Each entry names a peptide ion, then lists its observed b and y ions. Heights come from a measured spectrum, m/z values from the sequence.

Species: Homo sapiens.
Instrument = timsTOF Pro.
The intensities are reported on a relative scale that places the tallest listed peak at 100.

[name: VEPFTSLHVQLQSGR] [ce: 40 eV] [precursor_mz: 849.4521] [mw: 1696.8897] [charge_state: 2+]
Mass|Intensity|ion
229.118|65|b2
560.315|34|y5
688.374|42|y6
787.442|100|y7
911.462|33|b8
924.501|68|y8
1523.785|28|b14
//

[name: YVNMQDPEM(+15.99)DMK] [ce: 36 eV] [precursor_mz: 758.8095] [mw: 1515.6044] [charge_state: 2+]
Mass|Intensity|ion
377.182|54|b3
540.216|100|y4
766.311|82|y6
881.338|52|y7
1009.396|92|y8
1140.437|75|y9
1239.466|19|b10
1254.480|59|y10
1353.548|68|y11
//

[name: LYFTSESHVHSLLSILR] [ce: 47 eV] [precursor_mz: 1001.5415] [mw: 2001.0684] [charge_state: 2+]
Mass|Intensity|ion
424.223|64|b3
488.319|62|y4
525.271|89|b4
601.403|47|y5
612.303|65|b5
714.487|31|y6
741.345|66|b6
801.519|74|y7
828.377|85|b7
938.578|83|y8
965.436|69|b8
1037.647|94|y9
1064.505|93|b9
1174.705|56|y10
1201.564|32|b10
1261.738|81|y11
1477.812|100|y13
1578.860|21|y14
//

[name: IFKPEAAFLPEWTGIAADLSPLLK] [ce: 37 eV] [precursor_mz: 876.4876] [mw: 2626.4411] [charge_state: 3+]
Mass|Intensity|ion
393.242|7|y7++
470.334|58|y4
549.332|84|y11++
557.366|49|y5
622.340|100|b11++
785.477|21|y7
794.414|62|b14++
805.943|81|y15++
856.514|57|y8
927.551|69|y9
1017.577|60|b9
1097.656|59|y11
//

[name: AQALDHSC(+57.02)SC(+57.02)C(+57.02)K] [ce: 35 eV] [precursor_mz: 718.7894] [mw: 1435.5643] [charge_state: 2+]
Mass|Intensity|ion
307.143|72|y2
636.310|75|b6
723.342|71|b7
801.269|85|y6
938.328|74|y7
1053.355|62|y8
1166.439|100|y9
1237.476|71|y10
1290.466|46|b11
//

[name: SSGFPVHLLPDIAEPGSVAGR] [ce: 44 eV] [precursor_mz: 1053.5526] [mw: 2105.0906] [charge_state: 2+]
Mass|Intensity|ion
643.352|71|y7
712.341|23|b7
772.395|65|y8
825.425|51|b8
843.432|40|y9
938.509|62|b9
956.516|63|y10
1035.562|100|b10
1168.596|51|y12
1281.680|62|y13
1394.764|62|y14
1463.753|9|b14
//

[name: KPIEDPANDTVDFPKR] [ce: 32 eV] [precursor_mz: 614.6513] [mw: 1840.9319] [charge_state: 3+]
Mass|Intensity|ion
274.171|3|y4++
331.685|36|y5++
339.239|32|b3
381.219|44|y6++
400.267|100|y3
468.282|25|b4
490.738|31|b9++
541.262|29|b10++
547.335|61|y4
583.309|46|b5
630.323|31|y11++
662.362|69|y5
680.361|19|b6
687.836|29|y12++
751.398|93|b7
761.430|56|y6
808.899|52|y14++
862.478|17|y7
865.441|28|b8
977.505|41|y8
980.468|16|b9
1081.516|3|b10
1091.548|29|y9
1295.611|12|b12
//

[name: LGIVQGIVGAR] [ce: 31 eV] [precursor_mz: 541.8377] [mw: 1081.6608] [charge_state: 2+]
Mass|Intensity|ion
246.156|90|y2
284.197|55|b3
303.178|57|y3
402.246|32|y4
511.324|35|b5
515.330|43|y5
572.352|100|y6
700.410|45|y7
780.498|47|b8
799.478|72|y8
908.556|47|b10
912.562|27|y9
969.584|26|y10
//

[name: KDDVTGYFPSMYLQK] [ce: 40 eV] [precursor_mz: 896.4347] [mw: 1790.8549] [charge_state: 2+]
Mass|Intensity|ion
244.129|39|b2
359.156|81|b3
388.255|90|y3
458.225|100|b4
551.319|50|y4
616.294|46|b6
682.359|47|y5
779.357|43|b7
866.444|28|y7
926.425|70|b8
1013.512|42|y8
1023.478|54|b9
1176.576|38|y9
1233.597|29|y10
1241.551|36|b11
1334.645|9|y11
//